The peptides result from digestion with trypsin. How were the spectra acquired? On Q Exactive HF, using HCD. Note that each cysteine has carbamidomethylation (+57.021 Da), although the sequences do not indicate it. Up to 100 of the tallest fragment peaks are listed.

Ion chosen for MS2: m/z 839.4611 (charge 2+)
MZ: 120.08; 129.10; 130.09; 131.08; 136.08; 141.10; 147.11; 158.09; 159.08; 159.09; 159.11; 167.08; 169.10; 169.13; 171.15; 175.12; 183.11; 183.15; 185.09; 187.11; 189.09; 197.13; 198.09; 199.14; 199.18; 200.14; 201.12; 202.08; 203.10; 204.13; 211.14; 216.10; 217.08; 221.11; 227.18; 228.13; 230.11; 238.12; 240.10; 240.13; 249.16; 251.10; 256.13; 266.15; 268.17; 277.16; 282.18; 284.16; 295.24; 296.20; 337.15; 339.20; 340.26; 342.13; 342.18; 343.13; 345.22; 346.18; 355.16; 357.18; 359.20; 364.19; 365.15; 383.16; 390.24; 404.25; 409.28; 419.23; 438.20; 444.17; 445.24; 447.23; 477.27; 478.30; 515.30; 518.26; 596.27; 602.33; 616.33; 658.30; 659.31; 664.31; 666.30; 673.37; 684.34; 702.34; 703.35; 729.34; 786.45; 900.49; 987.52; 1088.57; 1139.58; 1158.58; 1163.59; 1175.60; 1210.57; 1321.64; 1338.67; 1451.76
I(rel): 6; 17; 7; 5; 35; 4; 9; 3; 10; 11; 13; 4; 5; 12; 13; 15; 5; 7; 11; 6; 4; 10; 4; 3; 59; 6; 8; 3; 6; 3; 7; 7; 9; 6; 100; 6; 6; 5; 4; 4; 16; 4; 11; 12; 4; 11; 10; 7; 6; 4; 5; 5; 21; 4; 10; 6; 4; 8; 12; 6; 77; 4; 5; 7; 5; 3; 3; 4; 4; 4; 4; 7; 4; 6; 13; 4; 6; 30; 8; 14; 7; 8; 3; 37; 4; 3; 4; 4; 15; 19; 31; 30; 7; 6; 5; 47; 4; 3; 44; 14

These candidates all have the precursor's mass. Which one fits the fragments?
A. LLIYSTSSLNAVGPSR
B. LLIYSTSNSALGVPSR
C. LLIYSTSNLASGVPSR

It is C, LLIYSTSNLASGVPSR. b and y ions with a match: 11 for A, 12 for B and 14 for C.

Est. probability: 99%
Peak annotations:
m/z 131.08: int AS-CO
m/z 136.08: immonium Y
m/z 158.09: y1-NH3
m/z 159.08: int AS
m/z 167.08: int PS-H2O
m/z 169.13: int VP-CO
m/z 175.12: y1
m/z 185.09: int PS
m/z 189.09: int ST
m/z 197.13: int VP
m/z 198.09: int ASG-H2O
m/z 199.18: a2
m/z 200.14: int NL-CO
m/z 202.08: int SN
m/z 216.10: int ASG
m/z 227.18: b2
m/z 228.13: int NL
m/z 249.16: int IY-CO
m/z 251.10: int YS
m/z 266.15: int VPS-H2O
m/z 277.16: int IY
m/z 284.16: int VPS
m/z 340.26: b3
m/z 342.18: y3-NH3
m/z 346.18: int IYS-H2O
m/z 359.20: y3
m/z 364.19: int IYS
m/z 390.24: int LIY
m/z 477.27: int LIYS
m/z 515.30: y5
m/z 602.33: y6
m/z 673.37: y7
m/z 786.45: y8
m/z 900.49: y9
m/z 987.52: y10
m/z 1088.57: y11
m/z 1158.58: y12-NH3
m/z 1175.60: y12
m/z 1321.64: y13-NH3
m/z 1338.67: y13
m/z 1451.76: y14